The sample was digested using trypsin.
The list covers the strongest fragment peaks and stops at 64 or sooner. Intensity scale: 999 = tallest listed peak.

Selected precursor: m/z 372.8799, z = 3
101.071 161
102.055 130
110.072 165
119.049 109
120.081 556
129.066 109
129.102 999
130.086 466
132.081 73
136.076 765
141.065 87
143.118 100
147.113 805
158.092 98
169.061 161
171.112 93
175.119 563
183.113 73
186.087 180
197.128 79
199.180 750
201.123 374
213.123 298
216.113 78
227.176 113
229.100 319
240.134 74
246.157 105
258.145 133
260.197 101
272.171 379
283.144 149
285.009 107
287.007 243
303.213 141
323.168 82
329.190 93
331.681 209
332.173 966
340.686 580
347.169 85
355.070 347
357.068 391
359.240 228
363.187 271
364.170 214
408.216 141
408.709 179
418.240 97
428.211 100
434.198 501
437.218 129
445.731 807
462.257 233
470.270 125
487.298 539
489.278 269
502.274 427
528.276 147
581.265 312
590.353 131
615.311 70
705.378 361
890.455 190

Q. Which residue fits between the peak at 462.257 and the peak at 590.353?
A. The difference is 128.096, which corresponds to lysine (K), residue mass 128.095.

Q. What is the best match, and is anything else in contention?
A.
- LLGQDKVSEK, probability 99%

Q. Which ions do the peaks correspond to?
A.
m/z 147.11: y1
m/z 363.19: y3
m/z 462.26: y4
m/z 590.35: y5
m/z 705.38: y6
m/z 890.46: y8
m/z 445.73: y8^2+
m/z 502.27: y9^2+
m/z 227.18: b2
m/z 129.10: y1-H2O
m/z 130.09: y1-NH3
m/z 258.15: y2-H2O
m/z 408.22: y7-H2O^2+
m/z 408.71: y7-NH3^2+
m/z 437.22: y8-NH3^2+
m/z 199.18: a2
m/z 101.07: immonium Q
m/z 102.06: immonium E

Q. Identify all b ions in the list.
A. b2.

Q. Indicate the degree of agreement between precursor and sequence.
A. Calculated m/z: 372.8802; error: -0.7 ppm.

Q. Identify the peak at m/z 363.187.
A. The peak at m/z 363.187 comes from y3, that is, the last 3 residues (SEK), charge 1+.

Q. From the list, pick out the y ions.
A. y1, y3, y4, y5, y6, y8 and y9.